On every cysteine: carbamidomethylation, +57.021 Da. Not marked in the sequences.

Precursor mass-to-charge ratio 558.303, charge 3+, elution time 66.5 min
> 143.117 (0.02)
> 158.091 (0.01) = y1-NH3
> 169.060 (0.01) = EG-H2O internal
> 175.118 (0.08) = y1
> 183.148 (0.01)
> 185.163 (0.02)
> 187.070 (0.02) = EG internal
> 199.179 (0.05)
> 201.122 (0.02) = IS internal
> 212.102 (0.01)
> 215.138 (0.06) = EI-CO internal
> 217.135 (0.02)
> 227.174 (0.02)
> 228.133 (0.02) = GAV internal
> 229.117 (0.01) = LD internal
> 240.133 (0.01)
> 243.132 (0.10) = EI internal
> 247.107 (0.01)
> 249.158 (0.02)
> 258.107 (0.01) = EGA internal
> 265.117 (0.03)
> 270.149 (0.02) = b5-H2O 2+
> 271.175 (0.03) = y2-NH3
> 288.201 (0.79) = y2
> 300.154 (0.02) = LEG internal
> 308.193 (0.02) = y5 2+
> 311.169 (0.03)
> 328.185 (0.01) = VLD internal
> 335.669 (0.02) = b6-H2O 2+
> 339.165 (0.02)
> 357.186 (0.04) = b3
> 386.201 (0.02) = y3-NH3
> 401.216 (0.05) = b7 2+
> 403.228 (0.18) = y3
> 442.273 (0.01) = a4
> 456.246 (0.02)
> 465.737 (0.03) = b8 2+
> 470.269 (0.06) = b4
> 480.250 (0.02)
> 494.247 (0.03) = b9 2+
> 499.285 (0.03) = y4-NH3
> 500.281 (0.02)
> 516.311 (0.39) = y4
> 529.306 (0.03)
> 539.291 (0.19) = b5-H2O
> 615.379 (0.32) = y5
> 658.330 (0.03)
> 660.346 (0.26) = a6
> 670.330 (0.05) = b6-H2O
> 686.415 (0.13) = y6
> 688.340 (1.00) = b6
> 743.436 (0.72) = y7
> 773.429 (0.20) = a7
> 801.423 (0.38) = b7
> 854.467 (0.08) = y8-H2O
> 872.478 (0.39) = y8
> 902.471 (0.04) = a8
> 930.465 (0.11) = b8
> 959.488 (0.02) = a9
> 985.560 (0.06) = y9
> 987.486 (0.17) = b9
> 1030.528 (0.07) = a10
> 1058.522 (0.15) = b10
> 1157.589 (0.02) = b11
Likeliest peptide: RAEISMLEGAVLDIR
Estimated probability: 99%
Next best: none
Molecular formula: C71H125N21O23S
Bonds covered: 11 of 14
Protein match: Glutathione S-transferase class-mu 26 kDa isozyme (P08515)
Taxon: Schistosoma japonicum
Termini: one end was not made by the enzyme
Residues whose order the peaks leave open: R1-E3, S5-M6

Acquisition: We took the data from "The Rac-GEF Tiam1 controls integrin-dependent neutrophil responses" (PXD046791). The specimen is from Mus musculus. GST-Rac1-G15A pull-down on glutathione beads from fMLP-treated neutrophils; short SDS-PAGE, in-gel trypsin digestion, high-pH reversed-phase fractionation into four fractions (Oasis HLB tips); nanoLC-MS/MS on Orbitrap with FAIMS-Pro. Sample conditions: material: neutrophils; treatment: fMLP; bait GST-Rac1-G15A; extract: GST-Rac1-G15A pull-down, high-pH reversed-phase fractions. Digestion: trypsin. Instrument: Orbitrap Fusion Lumos, HCD.